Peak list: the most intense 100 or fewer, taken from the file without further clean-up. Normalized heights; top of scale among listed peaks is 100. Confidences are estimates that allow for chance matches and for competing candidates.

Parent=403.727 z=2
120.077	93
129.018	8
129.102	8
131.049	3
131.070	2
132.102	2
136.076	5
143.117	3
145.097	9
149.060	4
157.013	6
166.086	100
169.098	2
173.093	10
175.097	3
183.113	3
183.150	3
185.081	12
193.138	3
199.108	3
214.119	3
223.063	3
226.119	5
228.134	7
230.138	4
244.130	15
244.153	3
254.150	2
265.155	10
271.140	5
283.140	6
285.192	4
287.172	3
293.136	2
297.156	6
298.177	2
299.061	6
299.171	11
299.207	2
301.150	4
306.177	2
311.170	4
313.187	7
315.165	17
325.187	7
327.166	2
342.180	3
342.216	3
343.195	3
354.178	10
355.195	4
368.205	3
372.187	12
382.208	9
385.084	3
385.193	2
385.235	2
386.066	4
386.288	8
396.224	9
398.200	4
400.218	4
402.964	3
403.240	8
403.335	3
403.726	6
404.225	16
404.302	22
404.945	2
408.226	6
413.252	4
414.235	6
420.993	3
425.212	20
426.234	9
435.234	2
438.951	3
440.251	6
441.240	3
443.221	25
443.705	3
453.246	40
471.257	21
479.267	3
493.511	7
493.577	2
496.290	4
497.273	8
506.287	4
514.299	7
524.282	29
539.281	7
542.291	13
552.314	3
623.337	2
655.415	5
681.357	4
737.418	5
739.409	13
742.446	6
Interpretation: TAAAVGAVF (0.90)
Molecular formula: C37H59N9O11; Calculated monoisotopic mass: 805.4334 Da; Intensity explained: 40%; From protein: NADH dehydrogenase [ubiquinone] 1 alpha subcomplex subunit 11 (NDUFA11, Q86Y39); Residues: 62-70; Neutral mass: 805.439 Da
Peak annotations: 145.097 (a2); 166.086 (y1); 173.093 (b2); 214.119 (internal AAA); 226.119 (b3-H2O); 228.134 (internal AVG); 244.130 (b3); 265.155 (y2); 287.172 (a4); 297.156 (b4-H2O); 299.171 (internal AAVG); 313.187 (internal AAAV); 315.165 (b4); 396.224 (b5-H2O); 403.726 (prec^2); 414.235 (b5); 453.246 (b6-H2O); 471.257 (b6); 514.299 (a7); 524.282 (b7-H2O); 542.291 (b7)

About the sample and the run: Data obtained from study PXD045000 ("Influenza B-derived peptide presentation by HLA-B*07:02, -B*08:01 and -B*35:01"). The material is from Homo sapiens. Conditions of this sample: strain: C1R.B*35:01; material: B-lymphoblastoid cells; genotype: transfected with HLA-B*35:01; treatment: uninfected; extract: HLA class I peptides immunopurified with W6/32 antibody; fraction: pool 1. Peptides analyzed as is, no protease digest. Spectra from Q Exactive.